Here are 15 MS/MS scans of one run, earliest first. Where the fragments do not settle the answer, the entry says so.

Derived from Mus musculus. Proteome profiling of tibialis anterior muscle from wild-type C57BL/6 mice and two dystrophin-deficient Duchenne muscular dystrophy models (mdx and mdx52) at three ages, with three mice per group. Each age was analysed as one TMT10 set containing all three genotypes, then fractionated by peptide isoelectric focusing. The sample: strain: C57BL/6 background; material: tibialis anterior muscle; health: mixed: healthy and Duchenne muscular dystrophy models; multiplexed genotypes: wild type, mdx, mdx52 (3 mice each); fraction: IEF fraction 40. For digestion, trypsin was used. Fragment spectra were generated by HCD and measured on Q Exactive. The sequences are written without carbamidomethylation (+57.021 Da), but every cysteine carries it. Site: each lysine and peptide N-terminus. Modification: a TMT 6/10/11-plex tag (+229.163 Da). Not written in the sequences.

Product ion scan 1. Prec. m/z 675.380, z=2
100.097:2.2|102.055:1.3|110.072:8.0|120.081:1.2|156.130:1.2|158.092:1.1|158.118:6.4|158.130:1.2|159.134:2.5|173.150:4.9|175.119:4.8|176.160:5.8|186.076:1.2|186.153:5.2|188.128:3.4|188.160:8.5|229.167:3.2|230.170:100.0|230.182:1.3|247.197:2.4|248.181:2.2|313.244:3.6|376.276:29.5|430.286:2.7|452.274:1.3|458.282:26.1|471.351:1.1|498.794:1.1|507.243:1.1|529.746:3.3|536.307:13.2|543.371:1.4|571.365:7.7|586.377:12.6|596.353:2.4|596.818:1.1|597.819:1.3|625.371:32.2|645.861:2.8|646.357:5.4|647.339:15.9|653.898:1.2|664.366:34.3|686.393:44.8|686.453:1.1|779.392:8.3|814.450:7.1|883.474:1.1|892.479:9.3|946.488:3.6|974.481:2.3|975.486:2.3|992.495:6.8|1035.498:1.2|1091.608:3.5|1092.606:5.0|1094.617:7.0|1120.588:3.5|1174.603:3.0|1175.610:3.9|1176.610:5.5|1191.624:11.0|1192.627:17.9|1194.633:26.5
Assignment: unknown

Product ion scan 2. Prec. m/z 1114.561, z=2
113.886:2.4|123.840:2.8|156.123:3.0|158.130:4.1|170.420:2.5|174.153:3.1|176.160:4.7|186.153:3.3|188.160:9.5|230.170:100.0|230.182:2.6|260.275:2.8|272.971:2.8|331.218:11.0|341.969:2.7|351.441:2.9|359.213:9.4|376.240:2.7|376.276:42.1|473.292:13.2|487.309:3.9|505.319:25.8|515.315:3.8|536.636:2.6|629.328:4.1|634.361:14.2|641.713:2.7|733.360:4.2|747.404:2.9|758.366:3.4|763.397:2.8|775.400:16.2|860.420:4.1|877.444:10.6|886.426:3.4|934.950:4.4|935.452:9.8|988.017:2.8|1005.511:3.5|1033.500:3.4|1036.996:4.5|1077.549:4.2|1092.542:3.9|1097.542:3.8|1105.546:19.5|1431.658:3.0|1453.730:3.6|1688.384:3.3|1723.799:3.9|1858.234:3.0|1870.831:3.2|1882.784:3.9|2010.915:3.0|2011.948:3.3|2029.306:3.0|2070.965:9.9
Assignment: ERMEQFTAQNEEEK selected as M+1
P(correct): 0.95
Competing matches: none
Mods: only the fixed ones
Taxon: Mus musculus
Peak labels:
- y1 +K, 376.28
- y2 +E, 505.32
- y3 +E, 634.36
- y4 +E, 763.40
- y5 +N, 877.44
- y6 +Q, 1005.51
- y13++, 934.95
- b1 +E, 359.21
- b2 +R, 515.32
- b4 +ME, 775.40
- y2-H2O, 487.31
- y5-NH3, 860.42
- b3-NH3, 629.33
- b4-NH3, 758.37
- b5-NH3, 886.43
- b6-NH3, 1033.50
- a1, 331.22
- a4, 747.40
- prec-NH3++, 1105.55
- whole tag, 230.17
- y13++ M+1, 935.45

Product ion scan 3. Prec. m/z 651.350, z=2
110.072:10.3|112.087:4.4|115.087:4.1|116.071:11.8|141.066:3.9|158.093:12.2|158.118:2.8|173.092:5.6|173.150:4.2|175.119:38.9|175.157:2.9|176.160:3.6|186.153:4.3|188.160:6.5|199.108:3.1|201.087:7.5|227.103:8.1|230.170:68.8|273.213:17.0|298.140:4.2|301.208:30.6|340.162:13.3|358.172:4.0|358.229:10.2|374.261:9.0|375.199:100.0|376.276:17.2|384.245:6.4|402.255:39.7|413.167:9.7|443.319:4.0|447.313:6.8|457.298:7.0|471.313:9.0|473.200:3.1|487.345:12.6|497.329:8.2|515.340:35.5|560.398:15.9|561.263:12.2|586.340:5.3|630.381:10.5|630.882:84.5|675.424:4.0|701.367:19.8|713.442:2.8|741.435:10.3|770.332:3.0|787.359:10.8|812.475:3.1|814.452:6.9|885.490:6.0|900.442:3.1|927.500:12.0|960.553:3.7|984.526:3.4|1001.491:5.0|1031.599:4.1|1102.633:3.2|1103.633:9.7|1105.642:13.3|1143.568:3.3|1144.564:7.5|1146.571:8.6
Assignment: ATLPEADGE[Methyl]R
P(correct): 0.90
Competing matches: none
Mods: methylation on E9
Taxon: Mus musculus
Peak labels:
- y1 +R, 175.12
- y3 +GE[Methyl], 375.20
- y5 +AD, 561.26
- y7 +PE, 787.36
- y8 +L, 900.44
- y9 +T, 1001.49
- b1 +A, 301.21
- b2 +T, 402.26
- b3 +L, 515.34
- b5 +PE, 741.44
- b6 +A, 812.48
- b7 +D, 927.50
- b8 +G, 984.53
- y1-NH3, 158.09
- y3-NH3, 358.17
- y4-NH3, 473.20
- y7-NH3, 770.33
- b2-H2O, 384.25
- b3-H2O, 497.33
- a1, 273.21
- a2, 374.26
- a3, 487.35
- a5, 713.44
- int(EA-CO), 173.09
- int(PE-CO), 199.11
- int(EA), 201.09
- int(PE), 227.10
- int(PEA), 298.14
- int(PEAD), 413.17
- immonium R-NH3, 112.09
- whole tag, 230.17

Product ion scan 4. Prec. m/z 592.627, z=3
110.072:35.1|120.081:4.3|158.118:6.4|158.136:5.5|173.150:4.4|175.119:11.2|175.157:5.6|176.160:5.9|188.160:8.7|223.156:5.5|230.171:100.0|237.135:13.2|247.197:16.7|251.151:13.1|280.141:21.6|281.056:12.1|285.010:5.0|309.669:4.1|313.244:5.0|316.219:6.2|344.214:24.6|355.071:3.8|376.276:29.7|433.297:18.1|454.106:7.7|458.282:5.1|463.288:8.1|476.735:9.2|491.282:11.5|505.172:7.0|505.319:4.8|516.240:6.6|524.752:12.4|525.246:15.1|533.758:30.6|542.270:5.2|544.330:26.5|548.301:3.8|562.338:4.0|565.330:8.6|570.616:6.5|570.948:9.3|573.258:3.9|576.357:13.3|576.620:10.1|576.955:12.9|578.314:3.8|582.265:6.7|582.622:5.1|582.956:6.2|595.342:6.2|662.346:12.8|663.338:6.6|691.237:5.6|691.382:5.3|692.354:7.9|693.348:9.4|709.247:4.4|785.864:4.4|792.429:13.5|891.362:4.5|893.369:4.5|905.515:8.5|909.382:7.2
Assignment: NFSDNQLQEGK plus a calcium ion in place of two protons (+37.947 Da), site not determined
P(correct): 0.90
Competing matches: none
Taxon: Mus musculus
Peak labels:
- y1 +K, 376.28
- y2 +G, 433.30
- y7++, 542.27
- b1 +N, 344.21
- b2 +F, 491.28
- b3 +S, 578.31
- b4 +D, 693.35
- y6-NH3++, 476.74
- y7-NH3++, 533.76
- a1, 316.22
- a2, 463.29
- immonium F, 120.08
- whole tag, 230.17

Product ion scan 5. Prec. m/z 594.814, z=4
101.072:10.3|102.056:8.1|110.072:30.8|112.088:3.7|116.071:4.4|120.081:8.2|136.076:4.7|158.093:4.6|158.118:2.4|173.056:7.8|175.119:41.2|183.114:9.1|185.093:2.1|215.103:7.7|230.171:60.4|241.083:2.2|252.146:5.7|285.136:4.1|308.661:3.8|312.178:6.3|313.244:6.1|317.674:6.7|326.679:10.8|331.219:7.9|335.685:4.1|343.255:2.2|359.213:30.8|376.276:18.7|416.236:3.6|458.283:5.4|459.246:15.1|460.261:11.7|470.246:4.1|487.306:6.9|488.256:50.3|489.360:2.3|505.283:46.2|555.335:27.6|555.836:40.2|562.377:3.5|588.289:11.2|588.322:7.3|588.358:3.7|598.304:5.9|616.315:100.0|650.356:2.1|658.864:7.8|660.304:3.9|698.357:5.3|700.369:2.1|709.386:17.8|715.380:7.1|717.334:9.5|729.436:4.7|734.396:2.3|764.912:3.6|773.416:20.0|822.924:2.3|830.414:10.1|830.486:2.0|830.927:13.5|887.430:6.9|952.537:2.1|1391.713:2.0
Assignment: EEQVDGATEKLEEFHR selected as M+1
P(correct): 0.99
Competing matches: none
Mods: only the fixed ones
Taxon: Mus musculus
Peak labels:
- y1 +R, 175.12
- y2 +H, 312.18
- y3 +F, 459.25
- y4 +E, 588.29
- y5 +E, 717.33
- y8++ +EKL, 658.86
- y9++ +T, 709.39
- y12++ +DGA, 830.93
- b1 +E, 359.21
- b2 +E, 488.26
- b3 +Q, 616.32
- b4 +V, 715.38
- b5 +D, 830.41
- b6 +G, 887.43
- b10++, 773.42
- y1-NH3, 158.09
- y8-NH3++, 650.36
- b2-H2O, 470.25
- b3-H2O, 598.30
- b4-NH3, 698.36
- a1, 331.22
- a2, 460.26
- a3, 588.32
- int(DG), 173.06
- int(VD), 215.10
- int(FH), 285.14
- int(EK), 487.31
- int(TEK), 588.36
- int(EKLE), 729.44
- immonium Q, 101.07
- immonium E, 102.06
- immonium H, 110.07
- immonium R-NH3, 112.09
- immonium F, 120.08
- whole tag, 230.17

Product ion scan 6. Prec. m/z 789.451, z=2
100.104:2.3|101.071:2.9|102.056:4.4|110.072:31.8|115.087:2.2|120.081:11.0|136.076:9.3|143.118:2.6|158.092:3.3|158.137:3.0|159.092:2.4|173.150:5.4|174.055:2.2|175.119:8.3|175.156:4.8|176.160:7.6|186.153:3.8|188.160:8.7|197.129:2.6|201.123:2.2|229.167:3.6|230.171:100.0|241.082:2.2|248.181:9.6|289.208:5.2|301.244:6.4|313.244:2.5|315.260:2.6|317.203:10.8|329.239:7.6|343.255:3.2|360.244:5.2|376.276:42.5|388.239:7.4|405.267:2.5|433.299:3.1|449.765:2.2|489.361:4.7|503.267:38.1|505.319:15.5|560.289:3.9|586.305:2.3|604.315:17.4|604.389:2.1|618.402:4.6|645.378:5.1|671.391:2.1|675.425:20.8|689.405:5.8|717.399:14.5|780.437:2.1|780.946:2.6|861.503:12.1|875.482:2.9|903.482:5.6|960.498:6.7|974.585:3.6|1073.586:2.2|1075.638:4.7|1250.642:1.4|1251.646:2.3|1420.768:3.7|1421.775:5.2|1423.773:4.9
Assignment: SADTLWGIQ[Deamidated]K
P(correct): 0.99
Competing matches: none
Mods: deamidation on Q9
Taxon: Mus musculus
Peak labels:
- y1 +K, 376.28
- y2 +Q[Deamidated], 505.32
- y3 +I, 618.40
- y4 +G, 675.43
- y5 +W, 861.50
- y6 +L, 974.59
- y7 +T, 1075.64
- b1 +S, 317.20
- b2 +A, 388.24
- b3 +D, 503.27
- b4 +T, 604.32
- b5 +L, 717.40
- b6 +W, 903.48
- b7 +G, 960.50
- b8 +I, 1073.59
- b4-H2O, 586.31
- a1, 289.21
- a2, 360.24
- a5, 689.41
- a6, 875.48
- prec-NH3++, 780.95
- immonium W, 159.09
- whole tag, 230.17

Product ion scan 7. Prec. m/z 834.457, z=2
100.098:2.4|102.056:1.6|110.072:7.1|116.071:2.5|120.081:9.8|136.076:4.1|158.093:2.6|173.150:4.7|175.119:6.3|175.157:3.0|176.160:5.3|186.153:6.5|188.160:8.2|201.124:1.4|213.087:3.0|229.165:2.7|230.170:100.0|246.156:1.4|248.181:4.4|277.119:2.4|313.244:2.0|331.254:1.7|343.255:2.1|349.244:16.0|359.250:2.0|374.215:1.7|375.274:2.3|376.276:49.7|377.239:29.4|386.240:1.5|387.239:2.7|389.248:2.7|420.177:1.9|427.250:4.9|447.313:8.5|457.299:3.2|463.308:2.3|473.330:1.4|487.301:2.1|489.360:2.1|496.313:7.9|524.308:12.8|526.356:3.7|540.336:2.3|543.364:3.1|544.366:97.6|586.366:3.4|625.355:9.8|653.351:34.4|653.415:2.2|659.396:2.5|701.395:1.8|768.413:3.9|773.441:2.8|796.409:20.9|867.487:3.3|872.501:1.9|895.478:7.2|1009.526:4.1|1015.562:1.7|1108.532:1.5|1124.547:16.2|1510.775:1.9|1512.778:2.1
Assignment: FFEE[Methyl]VNDPAK
P(correct): 0.90
Competing matches: none
Mods: methylation on E4
Taxon: Mus musculus
Peak labels:
- y1 +K, 376.28
- y2 +A, 447.31
- y3 +P, 544.37
- y4 +D, 659.40
- y5 +N, 773.44
- y6 +V, 872.50
- y7 +E[Methyl], 1015.56
- b1 +F, 377.24
- b2 +F, 524.31
- b3 +E, 653.35
- b4 +E[Methyl], 796.41
- b5 +V, 895.48
- b6 +N, 1009.53
- b7 +D, 1124.55
- y1-NH3, 359.25
- y3-H2O, 526.36
- a1, 349.24
- a2, 496.31
- a3, 625.36
- a4, 768.41
- a5, 867.49
- int(DP), 213.09
- int(FE), 277.12
- int(FEE[Methyl]), 420.18
- immonium E, 102.06
- immonium F, 120.08
- whole tag, 230.17

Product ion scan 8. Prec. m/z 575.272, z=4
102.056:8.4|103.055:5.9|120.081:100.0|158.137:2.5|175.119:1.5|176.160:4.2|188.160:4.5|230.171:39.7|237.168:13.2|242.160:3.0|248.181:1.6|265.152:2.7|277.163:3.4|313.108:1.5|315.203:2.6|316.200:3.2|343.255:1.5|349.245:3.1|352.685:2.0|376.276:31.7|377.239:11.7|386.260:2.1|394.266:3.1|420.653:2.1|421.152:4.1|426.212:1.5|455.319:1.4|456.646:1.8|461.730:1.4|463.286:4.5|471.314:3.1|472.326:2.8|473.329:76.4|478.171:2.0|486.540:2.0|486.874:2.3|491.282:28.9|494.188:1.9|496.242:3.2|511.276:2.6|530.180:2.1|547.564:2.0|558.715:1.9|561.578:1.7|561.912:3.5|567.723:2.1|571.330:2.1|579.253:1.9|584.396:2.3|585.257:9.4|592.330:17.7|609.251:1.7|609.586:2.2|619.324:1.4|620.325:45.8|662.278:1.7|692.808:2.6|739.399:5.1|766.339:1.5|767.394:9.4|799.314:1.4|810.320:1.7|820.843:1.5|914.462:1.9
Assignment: FNEFFSQSCAPGADPK plus a calcium ion in place of two protons (+37.947 Da), site not determined
P(correct): 0.90
Competing matches: none
Taxon: Mus musculus
Peak labels:
- y1 +K, 376.28
- y2 +P, 473.33
- y2++, 237.17
- y6++, 426.21
- y7++ +A, 461.73
- y9++ +SC, 585.26
- y11++ +SQ, 692.81
- y12++ +F, 766.34
- b1 +F, 377.24
- b2 +N, 491.28
- b3 +E, 620.33
- b4 +F, 767.39
- b5 +F, 914.46
- y2-H2O, 455.32
- a1, 349.25
- a2, 463.29
- a3, 592.33
- a4, 739.40
- immonium E, 102.06
- immonium F, 120.08
- whole tag, 230.17

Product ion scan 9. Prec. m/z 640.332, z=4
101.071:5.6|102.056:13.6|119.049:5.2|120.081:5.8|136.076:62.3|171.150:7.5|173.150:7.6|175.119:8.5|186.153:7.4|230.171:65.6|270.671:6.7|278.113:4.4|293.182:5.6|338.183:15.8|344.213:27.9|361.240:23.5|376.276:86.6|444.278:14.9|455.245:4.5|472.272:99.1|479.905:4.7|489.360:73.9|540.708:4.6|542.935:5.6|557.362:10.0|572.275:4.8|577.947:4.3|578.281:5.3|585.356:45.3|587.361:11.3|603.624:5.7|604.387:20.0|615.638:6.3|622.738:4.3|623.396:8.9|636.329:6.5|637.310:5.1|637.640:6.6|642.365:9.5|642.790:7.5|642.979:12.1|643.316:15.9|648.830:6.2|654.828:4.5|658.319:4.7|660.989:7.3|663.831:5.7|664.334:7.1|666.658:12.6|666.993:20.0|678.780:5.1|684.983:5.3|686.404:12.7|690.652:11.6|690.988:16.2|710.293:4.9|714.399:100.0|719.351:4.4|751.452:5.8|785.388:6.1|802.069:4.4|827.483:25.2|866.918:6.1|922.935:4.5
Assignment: no confident match

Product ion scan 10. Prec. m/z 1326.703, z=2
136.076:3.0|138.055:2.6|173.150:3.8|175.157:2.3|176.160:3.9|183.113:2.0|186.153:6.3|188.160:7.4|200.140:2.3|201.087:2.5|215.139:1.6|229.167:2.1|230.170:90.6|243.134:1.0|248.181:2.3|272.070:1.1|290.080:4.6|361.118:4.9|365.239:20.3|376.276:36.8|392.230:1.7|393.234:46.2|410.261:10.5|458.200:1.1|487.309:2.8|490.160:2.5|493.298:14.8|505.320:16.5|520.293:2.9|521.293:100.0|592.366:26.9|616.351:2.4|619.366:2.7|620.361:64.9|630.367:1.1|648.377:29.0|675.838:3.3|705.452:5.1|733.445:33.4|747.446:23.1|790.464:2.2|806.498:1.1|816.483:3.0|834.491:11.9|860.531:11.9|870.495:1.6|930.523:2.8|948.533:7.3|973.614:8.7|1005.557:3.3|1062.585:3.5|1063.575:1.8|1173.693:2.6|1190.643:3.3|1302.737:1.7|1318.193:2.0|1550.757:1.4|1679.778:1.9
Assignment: YQVITNGGQCEAELIVE[Methyl]EK
P(correct): 0.90
Competing matches: none
Mods: methylation on E17
Taxon: Mus musculus
Peak labels:
- y1 +K, 376.28
- y2 +E, 505.32
- y3 +E[Methyl], 648.38
- y4 +V, 747.45
- y5 +I, 860.53
- y6 +L, 973.61
- y8 +AE, 1173.69
- y9 +E, 1302.74
- b1 +Y, 393.23
- b2 +Q, 521.29
- b3 +V, 620.36
- b4 +I, 733.45
- b5 +T, 834.49
- b6 +N, 948.53
- b7 +G, 1005.56
- b8 +G, 1062.59
- b9 +Q, 1190.64
- b12 +CEA, 1550.76
- b13 +E, 1679.78
- y2-H2O, 487.31
- y3-H2O, 630.37
- b5-H2O, 816.48
- b6-H2O, 930.52
- a1, 365.24
- a2, 493.30
- a3, 592.37
- a4, 705.45
- a5, 806.50
- prec-NH3++, 1318.19
- int(EA), 201.09
- int(IT), 215.14
- int(EL), 243.13
- int(CE-H2O), 272.07
- int(CE), 290.08
- int(CEA), 361.12
- int(CEAE), 490.16
- immonium Y, 136.08
- whole tag, 230.17

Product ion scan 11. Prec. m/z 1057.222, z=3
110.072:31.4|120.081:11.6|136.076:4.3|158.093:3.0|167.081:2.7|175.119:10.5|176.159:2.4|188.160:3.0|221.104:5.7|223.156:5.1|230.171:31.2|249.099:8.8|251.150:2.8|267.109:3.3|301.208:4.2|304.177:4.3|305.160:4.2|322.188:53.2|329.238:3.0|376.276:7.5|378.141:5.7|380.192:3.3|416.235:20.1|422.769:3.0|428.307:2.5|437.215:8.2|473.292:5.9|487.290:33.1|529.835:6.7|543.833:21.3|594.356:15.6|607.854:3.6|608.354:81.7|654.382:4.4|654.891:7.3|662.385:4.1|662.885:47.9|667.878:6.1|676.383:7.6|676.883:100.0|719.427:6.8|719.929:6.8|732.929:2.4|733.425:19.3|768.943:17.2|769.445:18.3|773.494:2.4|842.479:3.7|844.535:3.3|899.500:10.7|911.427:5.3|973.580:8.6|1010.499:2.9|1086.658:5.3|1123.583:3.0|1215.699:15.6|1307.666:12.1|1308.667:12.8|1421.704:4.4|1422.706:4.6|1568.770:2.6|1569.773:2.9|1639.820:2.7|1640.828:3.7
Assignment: ADKAELEHIAFNPSLVYLM[Oxidation]DDFR selected as M+1
P(correct): 0.90
Competing matches: ADKAELEHIAFNP[Oxidation]SLVYLMDDFR selected as M+1 - 0.05
Too few site-determining ions to place the modification firmly.
Mods: oxidation on M19
Taxon: Mus musculus
Peak labels (first sequence):
- y1 +R, 175.12
- y2 +F, 322.19
- y3 +D, 437.22
- b1 +A, 301.21
- b2 +D, 416.24
- b3 +K, 773.49
- b4 +A, 844.54
- b4++, 422.77
- b5 +E, 973.58
- b5++, 487.29
- b6 +L, 1086.66
- b6++, 543.83
- b7 +E, 1215.70
- b7++, 608.35
- b8++ +H, 676.88
- b9++ +I, 733.43
- b10++ +A, 768.94
- b11++ +F, 842.48
- b12++ +N, 899.50
- y1-NH3, 158.09
- y2-H2O, 304.18
- y2-NH3, 305.16
- y7-CH4SO, 911.43
- y8-CH4SO, 1010.50
- y9-CH4SO, 1123.58
- y11-CH4SO, 1307.67
- y12-CH4SO, 1421.70
- y13-CH4SO, 1568.77
- y14-CH4SO, 1639.82
- b8-H2O++, 667.88
- int(HI-CO), 223.16
- int(EH-H2O), 249.10
- int(HI), 251.15
- int(EH), 267.11
- int(LEH), 380.19
- int(DK), 473.29
- immonium H, 110.07
- immonium F, 120.08
- immonium Y, 136.08
- whole tag, 230.17
- b10++ M+1, 769.45
- y11-CH4SO M+1, 1308.67
- y12-CH4SO M+1, 1422.71
- y13-CH4SO M+1, 1569.77
- y14-CH4SO M+1, 1640.83

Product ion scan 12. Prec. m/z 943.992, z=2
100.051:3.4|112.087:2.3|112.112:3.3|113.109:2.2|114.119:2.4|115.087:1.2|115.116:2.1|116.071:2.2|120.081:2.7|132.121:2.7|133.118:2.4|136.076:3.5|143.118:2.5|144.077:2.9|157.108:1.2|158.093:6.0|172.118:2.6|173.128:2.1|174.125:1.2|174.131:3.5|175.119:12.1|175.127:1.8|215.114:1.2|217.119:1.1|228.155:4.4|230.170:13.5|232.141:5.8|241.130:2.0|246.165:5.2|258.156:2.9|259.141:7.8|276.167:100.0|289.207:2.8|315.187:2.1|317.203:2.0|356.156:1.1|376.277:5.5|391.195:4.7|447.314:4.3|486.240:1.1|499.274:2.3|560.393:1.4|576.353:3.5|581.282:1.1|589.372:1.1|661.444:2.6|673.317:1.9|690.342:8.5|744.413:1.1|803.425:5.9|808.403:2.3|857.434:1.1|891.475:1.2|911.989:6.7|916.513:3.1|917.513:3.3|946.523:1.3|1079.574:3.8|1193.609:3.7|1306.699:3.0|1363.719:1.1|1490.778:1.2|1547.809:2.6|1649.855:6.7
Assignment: STM[Dioxidation]INYLLGLEDTR
P(correct): 0.90
Competing matches: none
Mods: dioxidation on M3
Taxon: Mus musculus
Peak labels:
- y1 +R, 175.12
- y2 +T, 276.17
- y3 +D, 391.20
- y6 +GLE, 690.34
- y7 +L, 803.43
- y8 +L, 916.51
- y9 +Y, 1079.57
- y10 +N, 1193.61
- y11 +I, 1306.70
- b1 +S, 317.20
- b3 +TM[Dioxidation], 581.28
- b5 +IN, 808.40
- y1-H2O, 157.11
- y1-NH3, 158.09
- y2-H2O, 258.16
- y2-NH3, 259.14
- y6-NH3, 673.32
- a1, 289.21
- immonium R-NH3, 112.09
- immonium Y, 136.08
- whole tag, 230.17
- y8 M+1, 917.51

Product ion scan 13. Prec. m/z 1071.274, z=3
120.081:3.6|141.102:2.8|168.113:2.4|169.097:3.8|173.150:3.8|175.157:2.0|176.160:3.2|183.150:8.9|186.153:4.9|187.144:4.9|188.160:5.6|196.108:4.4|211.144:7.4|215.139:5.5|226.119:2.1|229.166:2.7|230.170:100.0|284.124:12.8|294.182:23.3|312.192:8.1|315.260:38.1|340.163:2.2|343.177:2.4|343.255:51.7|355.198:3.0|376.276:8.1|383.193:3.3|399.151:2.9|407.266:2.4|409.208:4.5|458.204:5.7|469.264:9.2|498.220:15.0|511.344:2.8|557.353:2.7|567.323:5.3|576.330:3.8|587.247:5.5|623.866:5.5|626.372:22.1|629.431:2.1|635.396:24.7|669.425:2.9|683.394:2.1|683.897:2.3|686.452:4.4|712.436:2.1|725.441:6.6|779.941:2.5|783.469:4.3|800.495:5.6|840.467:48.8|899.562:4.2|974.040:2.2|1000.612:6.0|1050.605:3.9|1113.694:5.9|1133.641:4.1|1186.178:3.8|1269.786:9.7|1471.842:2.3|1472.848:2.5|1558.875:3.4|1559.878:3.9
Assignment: IPADVDPLTITSSLSSDGVLTVNGPRK selected as M+1
P(correct): 0.99
Competing matches: none
Mods: only the fixed ones
Taxon: Mus musculus
Peak labels:
- y1 +K, 376.28
- y3 +PR, 629.43
- y4 +G, 686.45
- y5 +N, 800.50
- y6 +V, 899.56
- y7 +T, 1000.61
- y8 +L, 1113.69
- y8++, 557.35
- y10 +GV, 1269.79
- y10++, 635.40
- y12 +SD, 1471.84
- y13 +S, 1558.88
- y13++, 779.94
- y17++, 974.04
- y21++, 1186.18
- b1 +I, 343.26
- b3 +PA, 511.34
- b4 +D, 626.37
- b5 +V, 725.44
- b6 +D, 840.47
- b8 +PL, 1050.61
- y4-NH3, 669.43
- y5-NH3, 783.47
- b9-H2O, 1133.64
- a1, 315.26
- int(PA-CO), 141.10
- int(PA), 169.10
- int(PL-CO), 183.15
- int(LT-CO), 187.14
- int(PL), 211.14
- int(LT), 215.14
- int(PAD), 284.12
- int(PLT-H2O), 294.18
- int(PLT), 312.19
- int(PADV), 383.19
- int(PADVD), 498.22
- whole tag, 230.17
- y12 M+1, 1472.85
- y13 M+1, 1559.88

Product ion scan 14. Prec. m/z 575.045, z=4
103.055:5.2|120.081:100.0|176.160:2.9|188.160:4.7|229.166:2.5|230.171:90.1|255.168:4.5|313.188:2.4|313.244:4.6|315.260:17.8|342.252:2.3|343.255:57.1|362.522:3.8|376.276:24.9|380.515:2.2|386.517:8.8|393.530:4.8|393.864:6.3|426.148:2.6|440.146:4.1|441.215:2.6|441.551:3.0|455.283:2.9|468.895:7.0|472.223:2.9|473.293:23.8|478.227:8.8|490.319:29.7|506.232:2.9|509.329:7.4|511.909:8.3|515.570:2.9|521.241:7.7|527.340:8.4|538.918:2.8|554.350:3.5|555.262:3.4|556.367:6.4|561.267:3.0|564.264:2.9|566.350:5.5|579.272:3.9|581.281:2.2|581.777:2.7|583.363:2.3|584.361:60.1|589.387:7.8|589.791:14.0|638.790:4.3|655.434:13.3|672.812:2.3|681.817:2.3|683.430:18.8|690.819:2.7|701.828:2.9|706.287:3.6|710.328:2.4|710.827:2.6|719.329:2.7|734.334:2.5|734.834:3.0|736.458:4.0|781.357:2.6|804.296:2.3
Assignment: LPSGVFSSDFQEFVNK with a calcium ion in place of two protons (+37.947 Da); the site is not settled
P(correct): 0.90
Competing matches: none
Taxon: Mus musculus
Peak labels:
- y1 +K, 376.28
- y2 +N, 490.32
- y3 +V, 589.39
- y4 +F, 736.46
- y7++ +FQE[Cation:Ca], 589.79
- y9++ +SD, 690.82
- y10++ +S, 734.33
- b1 +L, 343.26
- b3 +PS, 527.34
- b4 +G, 584.36
- b5 +V, 683.43
- y2-NH3, 473.29
- y7-NH3++, 581.28
- y8-NH3++, 638.79
- y9-H2O++, 681.82
- b3-H2O, 509.33
- b4-H2O, 566.35
- a1, 315.26
- a4, 556.37
- a5, 655.43
- immonium F, 120.08
- whole tag, 230.17
- y10++ M+1, 734.83

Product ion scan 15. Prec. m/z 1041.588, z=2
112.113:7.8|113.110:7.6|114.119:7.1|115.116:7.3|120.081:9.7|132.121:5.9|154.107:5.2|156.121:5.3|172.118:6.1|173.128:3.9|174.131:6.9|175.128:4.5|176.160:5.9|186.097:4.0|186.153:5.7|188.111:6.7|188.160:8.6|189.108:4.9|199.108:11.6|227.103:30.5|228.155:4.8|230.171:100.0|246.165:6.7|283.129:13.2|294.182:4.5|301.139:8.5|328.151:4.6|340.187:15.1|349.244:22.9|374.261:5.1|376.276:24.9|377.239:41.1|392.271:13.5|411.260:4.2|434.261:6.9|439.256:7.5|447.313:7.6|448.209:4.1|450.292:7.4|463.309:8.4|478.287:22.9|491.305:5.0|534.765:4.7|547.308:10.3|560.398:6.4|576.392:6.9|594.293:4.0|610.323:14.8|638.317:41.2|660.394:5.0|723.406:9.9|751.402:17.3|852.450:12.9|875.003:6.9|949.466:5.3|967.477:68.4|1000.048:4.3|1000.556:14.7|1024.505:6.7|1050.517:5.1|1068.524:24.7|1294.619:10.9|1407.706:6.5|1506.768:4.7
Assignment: none found